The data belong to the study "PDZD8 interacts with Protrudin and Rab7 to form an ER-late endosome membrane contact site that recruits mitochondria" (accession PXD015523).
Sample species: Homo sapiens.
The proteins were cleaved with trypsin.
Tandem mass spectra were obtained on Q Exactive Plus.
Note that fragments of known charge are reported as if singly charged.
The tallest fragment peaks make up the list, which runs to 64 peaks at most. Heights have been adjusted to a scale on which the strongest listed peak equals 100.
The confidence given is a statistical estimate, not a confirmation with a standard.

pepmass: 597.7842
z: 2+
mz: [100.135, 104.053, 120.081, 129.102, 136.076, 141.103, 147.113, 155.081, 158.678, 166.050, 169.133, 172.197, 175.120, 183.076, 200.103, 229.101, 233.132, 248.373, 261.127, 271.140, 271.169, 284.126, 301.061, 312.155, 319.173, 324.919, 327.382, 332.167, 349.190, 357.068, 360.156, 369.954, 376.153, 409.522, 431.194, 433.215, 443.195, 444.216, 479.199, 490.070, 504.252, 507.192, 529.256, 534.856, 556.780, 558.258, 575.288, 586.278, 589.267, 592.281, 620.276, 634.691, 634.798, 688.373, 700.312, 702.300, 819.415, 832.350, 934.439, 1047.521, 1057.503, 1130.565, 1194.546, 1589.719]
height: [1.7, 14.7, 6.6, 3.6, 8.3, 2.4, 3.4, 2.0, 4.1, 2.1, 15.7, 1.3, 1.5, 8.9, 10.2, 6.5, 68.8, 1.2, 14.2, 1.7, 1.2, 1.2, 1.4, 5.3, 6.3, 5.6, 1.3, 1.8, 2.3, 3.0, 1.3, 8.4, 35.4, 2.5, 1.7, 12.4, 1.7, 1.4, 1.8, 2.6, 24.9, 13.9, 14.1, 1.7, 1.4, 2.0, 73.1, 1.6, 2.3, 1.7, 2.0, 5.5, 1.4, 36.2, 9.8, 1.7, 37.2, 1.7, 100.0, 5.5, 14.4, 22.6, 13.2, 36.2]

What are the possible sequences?
* M(+15.99)IDMLAANSGR, 99%

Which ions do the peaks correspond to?
175.120: y1; 319.173: y3; 433.215: y4; 504.252: y5; 575.288: y6; 688.373: y7; 819.415: y8; 934.439: y9; 1047.521: y10; 261.127: b2; 376.153: b3; 507.192: b4; 620.276: b5; 558.258: y6-NH3; 312.155: b3-CH4SO; 443.195: b4-CH4SO; 233.132: a2; 479.199: a4; 592.281: a5; 589.267: precursor-NH3^2; 360.156: internal IDM; 431.194: internal DMLA; 104.053: imm(M)